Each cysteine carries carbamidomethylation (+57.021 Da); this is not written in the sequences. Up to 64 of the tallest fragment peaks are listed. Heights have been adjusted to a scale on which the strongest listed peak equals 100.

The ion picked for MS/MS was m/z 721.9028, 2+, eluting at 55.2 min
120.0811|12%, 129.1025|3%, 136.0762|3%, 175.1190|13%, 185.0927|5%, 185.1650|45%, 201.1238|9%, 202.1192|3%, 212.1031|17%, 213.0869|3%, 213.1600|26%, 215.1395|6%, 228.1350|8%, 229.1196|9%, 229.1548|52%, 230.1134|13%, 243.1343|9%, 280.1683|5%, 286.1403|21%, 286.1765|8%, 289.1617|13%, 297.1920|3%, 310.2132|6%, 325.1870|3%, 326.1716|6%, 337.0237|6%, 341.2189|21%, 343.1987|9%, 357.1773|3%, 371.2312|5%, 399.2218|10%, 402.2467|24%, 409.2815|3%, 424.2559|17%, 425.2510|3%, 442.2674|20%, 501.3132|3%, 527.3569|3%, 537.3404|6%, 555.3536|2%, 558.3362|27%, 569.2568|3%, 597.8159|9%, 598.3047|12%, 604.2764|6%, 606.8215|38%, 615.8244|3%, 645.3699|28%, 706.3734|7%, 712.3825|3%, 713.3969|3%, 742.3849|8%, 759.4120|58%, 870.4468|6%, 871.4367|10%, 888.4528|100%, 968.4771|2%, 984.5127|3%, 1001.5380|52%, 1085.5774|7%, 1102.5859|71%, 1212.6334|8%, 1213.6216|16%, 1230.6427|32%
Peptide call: LVQTLENSGVLNR (prob. 0.99)
PTMs: none
Chemical formula: C61H107N19O21
Explained intensity: 74%
Bond coverage: 11 of 12
Source protein: Centrosomal protein 43 (CEP43, O95684)
Taxon: Homo sapiens
Residues whose order the peaks leave open: L1-V2
Matched peaks:
y1 175.1190
a2 185.1650
internal-QT-CO 202.1192
internal-QT-H2O 212.1031
b2 213.1600
internal-TL 215.1395
internal-VQ 228.1350
internal-QT 230.1134
internal-LE 243.1343
y2 289.1617
b3 341.2189
internal-LEN 357.1773
y3 402.2467
b4-H2O 424.2559
b4 442.2674
y4 501.3132
a5 527.3569
b5-H2O 537.3404
b5 555.3536
y5 558.3362
y11-H2O^2 606.8215
y11^2 615.8244
y6 645.3699
y7-NH3 742.3849
y7 759.4120
y8-H2O 870.4468
y8 888.4528
y9-NH3 984.5127
y9 1001.5380
y10 1102.5859
y11-H2O 1212.6334
y11-NH3 1213.6216
y11 1230.6427
Probable second peptide in the scan: DLGIIEAEGTVGGPL (2+, m/z 720.88): b2 229.1196, y2 229.1548, b3 286.1403, y3 286.1765, y4 343.1987, b4 399.2218

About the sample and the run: The biological source of the sample is Homo sapiens. For these spectra the fragmentation method was HCD.